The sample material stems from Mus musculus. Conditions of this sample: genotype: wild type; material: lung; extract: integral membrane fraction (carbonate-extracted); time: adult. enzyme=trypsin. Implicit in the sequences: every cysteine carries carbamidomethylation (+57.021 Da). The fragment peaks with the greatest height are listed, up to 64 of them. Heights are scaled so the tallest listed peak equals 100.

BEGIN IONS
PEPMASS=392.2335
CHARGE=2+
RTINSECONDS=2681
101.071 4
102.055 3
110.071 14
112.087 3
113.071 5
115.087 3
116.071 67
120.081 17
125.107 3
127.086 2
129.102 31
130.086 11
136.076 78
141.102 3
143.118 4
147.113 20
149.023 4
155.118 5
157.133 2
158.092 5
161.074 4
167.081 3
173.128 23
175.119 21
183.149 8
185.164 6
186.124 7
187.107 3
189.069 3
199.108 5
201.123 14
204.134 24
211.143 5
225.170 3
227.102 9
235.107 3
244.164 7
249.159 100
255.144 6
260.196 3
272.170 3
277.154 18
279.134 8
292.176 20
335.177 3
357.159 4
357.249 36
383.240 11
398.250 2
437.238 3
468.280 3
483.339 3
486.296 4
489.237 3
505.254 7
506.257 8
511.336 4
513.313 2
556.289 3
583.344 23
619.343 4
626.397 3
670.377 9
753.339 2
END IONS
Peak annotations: 147.113 is y1; 260.196 is y2; 357.249 is y3; 486.296 is y4; 583.344 is y5; 292.176 is y5++; 670.377 is y6; 201.123 is b2; 129.102 is y1-H2O; 130.086 is y1-NH3; 468.280 is y4-H2O; 506.257 is b5-H2O; 619.343 is b6-H2O; 173.128 is a2; 437.238 is PEPL internal; 102.055 is imm(E)
Matches:
1) LSPEPLK (0.99)
Monoisotopic mass: 782.4538 Da | Matched intensity: 30% | Bond coverage: 6 of 6 | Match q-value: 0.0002 | Protein match: F-actin-uncapping protein LRRC16A (Carmil1, Q6EDY6) | Location: 436-442 | Order taken from the database: none